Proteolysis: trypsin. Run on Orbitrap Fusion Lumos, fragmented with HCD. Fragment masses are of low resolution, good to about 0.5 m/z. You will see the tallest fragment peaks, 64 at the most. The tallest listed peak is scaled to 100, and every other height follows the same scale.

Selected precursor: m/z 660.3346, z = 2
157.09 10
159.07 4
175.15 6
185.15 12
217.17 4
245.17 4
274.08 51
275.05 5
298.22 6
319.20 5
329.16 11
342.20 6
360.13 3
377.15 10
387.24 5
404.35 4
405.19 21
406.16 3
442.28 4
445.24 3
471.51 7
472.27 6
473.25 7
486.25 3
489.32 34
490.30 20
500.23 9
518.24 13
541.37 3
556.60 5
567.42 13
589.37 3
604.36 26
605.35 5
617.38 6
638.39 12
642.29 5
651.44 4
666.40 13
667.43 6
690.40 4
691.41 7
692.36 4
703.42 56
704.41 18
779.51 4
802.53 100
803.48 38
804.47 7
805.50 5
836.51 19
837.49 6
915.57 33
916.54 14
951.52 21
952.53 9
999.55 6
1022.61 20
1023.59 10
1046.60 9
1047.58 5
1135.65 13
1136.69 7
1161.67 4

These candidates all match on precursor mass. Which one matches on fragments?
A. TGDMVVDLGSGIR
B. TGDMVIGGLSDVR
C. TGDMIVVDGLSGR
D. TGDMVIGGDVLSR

Best fit: C

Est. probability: 99%
Fragment annotation: 802.53 = y8, 703.42 = y7, 274.08 = b3, 803.48 = y8 isotope, 489.32 = y5, 915.57 = y9, 604.36 = y6, 405.19 = b4, 704.41 = y7 isotope, 916.54 = y9 isotope, 518.24 = b5, 157.09 = y1-H2O, 377.15 = a4, 1046.60 = y10, 500.23 = b5-H2O, 175.15 = y1, 617.38 = b6, 387.24 = b4-H2O, 319.20 = y3, 1047.58 = y10 isotope, 605.35 = y6 isotope, 651.44 = p-H2O^2+, 159.07 = b2, 1161.67 = y11, 589.37 = a6, 406.16 = b4 isotope